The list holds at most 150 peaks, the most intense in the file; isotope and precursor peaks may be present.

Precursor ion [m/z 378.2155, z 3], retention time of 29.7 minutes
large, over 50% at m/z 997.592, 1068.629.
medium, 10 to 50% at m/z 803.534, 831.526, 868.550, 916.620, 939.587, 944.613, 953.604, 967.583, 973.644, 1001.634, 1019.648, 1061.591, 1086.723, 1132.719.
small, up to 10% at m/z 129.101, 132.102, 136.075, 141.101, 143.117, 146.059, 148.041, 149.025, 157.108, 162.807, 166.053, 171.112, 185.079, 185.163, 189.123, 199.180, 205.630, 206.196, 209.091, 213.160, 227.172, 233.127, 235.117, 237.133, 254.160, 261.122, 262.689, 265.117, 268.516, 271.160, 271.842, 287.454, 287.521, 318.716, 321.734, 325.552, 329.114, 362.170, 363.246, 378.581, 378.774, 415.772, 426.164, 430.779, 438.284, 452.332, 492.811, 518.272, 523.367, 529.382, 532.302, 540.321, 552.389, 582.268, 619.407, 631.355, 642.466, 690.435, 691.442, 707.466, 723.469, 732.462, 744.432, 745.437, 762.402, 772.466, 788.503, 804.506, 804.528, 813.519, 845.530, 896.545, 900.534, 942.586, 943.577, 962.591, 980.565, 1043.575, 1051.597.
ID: APRLIRPYM(+15.99), 99%
Modified residues: oxidation on M9; Formula: C51H85N15O12S; Precursor mass error: +2.1 ppm; Bond coverage: 6 of 8; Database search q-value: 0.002; From protein: Serine/threonine-protein kinase mTOR (MTOR, P42345); Location: 764-772; Organism: Homo sapiens; Residues whose order the peaks leave open: P2-L4
What each peak is: Y immonium at 136.08; a2 at 141.10; y1-18 at 148.04; y1 at 166.05; y2-64 at 265.12; y2 at 329.11; y3-64 at 362.17; y3 at 426.16; b4 at 438.28; y4-64 at 518.27; y4 at 582.27; y5-64 at 631.36; b6-17 at 690.44; b6-17 isotope at 691.44; b6 at 707.47; b7 at 804.53; y7-64 at 900.53; a8 at 939.59; b8 at 967.58; y8-64 at 997.59; y8 at 1061.59

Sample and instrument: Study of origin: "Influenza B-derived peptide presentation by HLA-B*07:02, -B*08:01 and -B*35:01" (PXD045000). The sample derives from Homo sapiens. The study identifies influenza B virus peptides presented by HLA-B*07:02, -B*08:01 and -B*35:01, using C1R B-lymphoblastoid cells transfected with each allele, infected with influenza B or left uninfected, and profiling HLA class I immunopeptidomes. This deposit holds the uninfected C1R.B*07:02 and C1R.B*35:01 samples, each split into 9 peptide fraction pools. Recorded for this sample: strain: C1R.B*07:02; material: B-lymphoblastoid cells; genotype: transfected with HLA-B*07:02; treatment: uninfected; extract: HLA class I peptides immunopurified with W6/32 antibody; fraction: pool 8. There was no protease digestion in this experiment. Mass spectrometer: Q Exactive.